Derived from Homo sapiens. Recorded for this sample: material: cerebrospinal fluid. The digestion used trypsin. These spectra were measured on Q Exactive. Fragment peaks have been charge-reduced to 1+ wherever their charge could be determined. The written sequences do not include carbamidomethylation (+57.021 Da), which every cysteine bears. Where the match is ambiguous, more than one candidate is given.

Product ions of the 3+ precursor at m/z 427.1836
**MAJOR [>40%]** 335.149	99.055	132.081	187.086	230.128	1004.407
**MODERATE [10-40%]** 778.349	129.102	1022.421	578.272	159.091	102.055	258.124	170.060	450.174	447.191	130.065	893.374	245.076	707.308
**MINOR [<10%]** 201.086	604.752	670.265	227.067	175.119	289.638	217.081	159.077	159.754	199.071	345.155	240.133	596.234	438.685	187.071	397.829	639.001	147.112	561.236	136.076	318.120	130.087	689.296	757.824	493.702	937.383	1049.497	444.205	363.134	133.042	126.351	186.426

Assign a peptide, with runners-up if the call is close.
AWEDAEKDCR (99%)

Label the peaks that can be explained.
102.055 E immonium, 133.042 C(cam) immonium, 159.077 internal DA-CO, 159.091 W immonium, 175.119 y(1), 187.071 internal DA, 201.086 internal AE, 217.081 y(3)-NH3^2, 227.067 internal ED-H2O, 230.128 a(2), 245.076 internal ED, 258.124 b(2), 289.638 y(4)^2, 318.120 y(2)-NH3, 335.149 y(2), 345.155 y(5)-H2O^2, 444.205 internal DAEK, 447.191 y(7)^2, 450.174 y(3), 578.272 y(4), 596.234 y(9)-NH3^2, 604.752 y(9)^2, 689.296 y(5)-H2O, 707.308 y(5), 778.349 y(6), 893.374 y(7), 1004.407 y(8)-H2O, 1022.421 y(8)

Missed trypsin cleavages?
Total missed: 1 (after K7).

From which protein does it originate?
Neurocan core protein (NCAN, O14594), residues 1108 to 1117.

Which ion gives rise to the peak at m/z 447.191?
The signal at m/z 447.191 corresponds to y(7)^2, namely the last 7 residues (DAEKDCR), charge 2+.